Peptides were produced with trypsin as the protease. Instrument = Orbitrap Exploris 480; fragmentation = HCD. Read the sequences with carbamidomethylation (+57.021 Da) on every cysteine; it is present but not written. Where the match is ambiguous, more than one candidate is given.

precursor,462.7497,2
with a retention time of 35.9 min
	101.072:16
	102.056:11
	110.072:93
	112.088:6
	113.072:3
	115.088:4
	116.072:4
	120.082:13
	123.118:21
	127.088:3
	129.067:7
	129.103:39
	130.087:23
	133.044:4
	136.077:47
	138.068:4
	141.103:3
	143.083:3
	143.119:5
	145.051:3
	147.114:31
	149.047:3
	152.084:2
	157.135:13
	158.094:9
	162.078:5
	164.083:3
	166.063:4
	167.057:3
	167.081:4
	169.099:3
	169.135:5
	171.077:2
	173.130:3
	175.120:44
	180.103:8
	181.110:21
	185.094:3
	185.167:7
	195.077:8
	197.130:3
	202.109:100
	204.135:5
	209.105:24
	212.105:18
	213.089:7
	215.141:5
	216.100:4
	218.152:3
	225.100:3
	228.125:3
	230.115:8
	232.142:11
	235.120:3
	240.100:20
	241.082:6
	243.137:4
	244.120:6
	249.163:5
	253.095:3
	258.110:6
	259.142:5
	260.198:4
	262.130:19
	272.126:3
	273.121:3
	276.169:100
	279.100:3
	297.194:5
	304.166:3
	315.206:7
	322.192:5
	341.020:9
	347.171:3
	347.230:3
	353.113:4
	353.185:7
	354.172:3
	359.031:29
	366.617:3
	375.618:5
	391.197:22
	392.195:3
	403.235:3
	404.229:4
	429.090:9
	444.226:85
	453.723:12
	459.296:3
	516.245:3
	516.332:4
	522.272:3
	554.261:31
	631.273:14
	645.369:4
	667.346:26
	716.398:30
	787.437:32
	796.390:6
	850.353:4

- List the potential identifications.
  HAAELLDR
Confidence: 98%

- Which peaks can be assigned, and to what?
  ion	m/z
y(1)	175.12
y(3)	403.24
y(5)	645.37
y(6)	716.40
y(7)	787.44
b(2)	209.11
b(5)	522.27
y(1)-17	158.09
y(2)-17	273.12
b(3)-18	262.13
a(2)	181.11
internal AAE	272.13
imm(E)	102.06
imm(H)	110.07
imm(R-17)	112.09
Likely also present: QELYDTR (2+), giving b(2) 258.11, y(2) 276.17, y(3) 391.20, y(4) 554.26, y(5) 667.35, y(6) 796.39